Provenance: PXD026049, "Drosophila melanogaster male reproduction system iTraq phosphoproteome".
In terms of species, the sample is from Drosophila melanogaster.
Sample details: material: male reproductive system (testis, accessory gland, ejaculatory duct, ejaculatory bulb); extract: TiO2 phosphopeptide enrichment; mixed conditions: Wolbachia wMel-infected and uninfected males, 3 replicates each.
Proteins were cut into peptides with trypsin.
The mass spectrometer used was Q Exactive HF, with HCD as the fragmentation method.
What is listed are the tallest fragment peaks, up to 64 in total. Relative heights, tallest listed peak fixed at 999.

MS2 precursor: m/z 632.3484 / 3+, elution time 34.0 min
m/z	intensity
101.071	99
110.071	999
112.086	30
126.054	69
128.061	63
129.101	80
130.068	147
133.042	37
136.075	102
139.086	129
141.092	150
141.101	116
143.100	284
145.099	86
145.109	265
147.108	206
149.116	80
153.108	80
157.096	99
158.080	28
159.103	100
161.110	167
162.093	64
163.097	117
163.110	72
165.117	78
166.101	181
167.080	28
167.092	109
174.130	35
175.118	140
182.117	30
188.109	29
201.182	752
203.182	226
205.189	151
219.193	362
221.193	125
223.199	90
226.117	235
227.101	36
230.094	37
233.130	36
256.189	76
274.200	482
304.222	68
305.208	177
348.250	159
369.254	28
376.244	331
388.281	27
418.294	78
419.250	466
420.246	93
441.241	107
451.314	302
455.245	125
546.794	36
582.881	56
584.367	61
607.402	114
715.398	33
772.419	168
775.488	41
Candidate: [iTRAQ8plex]-NPAGAGHLS[Phospho]VGVK[iTRAQ8plex]
Probability correct: 99%
Monoisotopic mass: 1894.0287 Da
Share of listed intensity explained: 28%
Identified fragments: 110.071 is Imm-H, 226.117 is PAG internal, 305.208 is tag ion, 419.250 is b1, 451.314 is y1, 455.245 is b7++, 607.402 is y3, 715.398 is b5, 772.419 is b6, 775.488 is y5-H3PO4